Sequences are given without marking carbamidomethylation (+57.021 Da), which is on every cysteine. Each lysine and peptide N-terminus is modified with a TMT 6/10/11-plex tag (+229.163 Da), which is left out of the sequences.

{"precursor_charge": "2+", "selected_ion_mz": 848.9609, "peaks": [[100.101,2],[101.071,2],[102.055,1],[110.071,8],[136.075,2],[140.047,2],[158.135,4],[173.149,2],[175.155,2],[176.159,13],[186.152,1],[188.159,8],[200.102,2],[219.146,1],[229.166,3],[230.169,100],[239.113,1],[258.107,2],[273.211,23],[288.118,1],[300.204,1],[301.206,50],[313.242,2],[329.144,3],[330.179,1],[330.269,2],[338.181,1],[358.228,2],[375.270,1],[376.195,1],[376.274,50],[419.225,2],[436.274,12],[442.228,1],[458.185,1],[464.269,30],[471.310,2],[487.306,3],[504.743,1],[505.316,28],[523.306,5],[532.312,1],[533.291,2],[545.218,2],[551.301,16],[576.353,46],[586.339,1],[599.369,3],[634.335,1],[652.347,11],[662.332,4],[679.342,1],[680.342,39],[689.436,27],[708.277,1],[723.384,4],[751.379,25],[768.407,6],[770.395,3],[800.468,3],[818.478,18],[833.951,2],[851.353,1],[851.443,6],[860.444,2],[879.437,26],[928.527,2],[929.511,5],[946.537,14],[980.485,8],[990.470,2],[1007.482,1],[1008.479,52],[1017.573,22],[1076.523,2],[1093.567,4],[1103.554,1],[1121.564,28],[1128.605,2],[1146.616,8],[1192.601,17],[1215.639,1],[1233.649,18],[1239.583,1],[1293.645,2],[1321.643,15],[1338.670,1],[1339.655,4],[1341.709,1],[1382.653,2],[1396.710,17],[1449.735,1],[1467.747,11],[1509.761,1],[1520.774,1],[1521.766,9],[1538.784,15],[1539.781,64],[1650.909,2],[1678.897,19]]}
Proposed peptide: AYSEAQEIAEK
Probability: 99%
Formula: C69[13C]8H123N15[15N]2O25
Calculated mass: 1695.9085 Da
Precursor mass error: -0.7 ppm
Share of listed intensity explained: 77%
Bond coverage: 10 of 10
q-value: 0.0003
Protein's organism: Nematostella vectensis
Residues whose order the peaks leave open: none
Fragment ions: 101.071 (Q immonium) | 102.055 (E immonium) | 136.075 (Y immonium) | 200.102 (internal-AQ) | 230.169 (tag ion) | 258.107 (internal-QE) | 273.211 (a(1)) | 288.118 (internal-SEA) | 301.206 (b(1)) | 329.144 (internal-EAQ) | 376.274 (y(1)) | 436.274 (a(2)) | 442.228 (internal-AQEI) | 458.185 (internal-EAQE) | 464.269 (b(2)) | 487.306 (y(2)-H2O) | 505.316 (y(2)) | 523.306 (a(3)) | 533.291 (b(3)-H2O) | 551.301 (b(3)) | 576.353 (y(3)) | 652.347 (a(4)) | 662.332 (b(4)-H2O) | 680.342 (b(4)) | 689.436 (y(4)) | 723.384 (a(5)) | 751.379 (b(5)) | 800.468 (y(5)-H2O) | 818.478 (y(5)) | 851.443 (a(6)) | 879.437 (b(6)) | 928.527 (y(6)-H2O) | 929.511 (y(6)-NH3) | 946.537 (y(6)) | 980.485 (a(7)) | 990.470 (b(7)-H2O) | 1008.479 (b(7)) | 1017.573 (y(7)) | 1093.567 (a(8)) | 1103.554 (b(8)-H2O) | 1121.564 (b(8)) | 1128.605 (y(8)-H2O) | 1146.616 (y(8)) | 1192.601 (b(9)) | 1215.639 (y(9)-H2O) | 1233.649 (y(9)) | 1293.645 (a(10)) | 1321.643 (b(10)) | 1396.710 (y(10))

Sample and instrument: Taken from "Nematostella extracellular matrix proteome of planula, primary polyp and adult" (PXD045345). Species: Nematostella vectensis. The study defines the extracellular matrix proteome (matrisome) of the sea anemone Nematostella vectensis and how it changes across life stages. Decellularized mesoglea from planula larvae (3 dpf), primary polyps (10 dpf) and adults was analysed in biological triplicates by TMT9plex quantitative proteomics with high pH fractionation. Sample details: material: decellularized mesoglea (extracellular matrix). Peptides were produced with trypsin as the protease. Measured on Q Exactive.